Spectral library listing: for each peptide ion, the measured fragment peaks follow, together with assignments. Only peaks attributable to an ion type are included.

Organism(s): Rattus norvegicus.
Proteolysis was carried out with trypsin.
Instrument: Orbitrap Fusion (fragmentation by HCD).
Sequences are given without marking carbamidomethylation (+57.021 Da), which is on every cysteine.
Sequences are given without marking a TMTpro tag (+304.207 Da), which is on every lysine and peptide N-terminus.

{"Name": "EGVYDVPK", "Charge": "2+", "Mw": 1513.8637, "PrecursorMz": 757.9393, "peak_mz": [136.076,305.214,406.262,434.257,451.320,491.278,548.372,562.352,590.347,647.441,725.415,748.935,753.409,868.437,925.528,939.513,967.504], "RelativeIntensity": [5,29,6,26,30,12,100,9,12,20,4,5,6,68,4,4,25], "annotation": ["imm Y","intact tag","a1+","b1+","y1+","b2+","y2+","a3+","b3+","y3+","a4+","precursor-H2O++","b4+","b5+","y5+","a6+","b6+"]}
Confidence: very high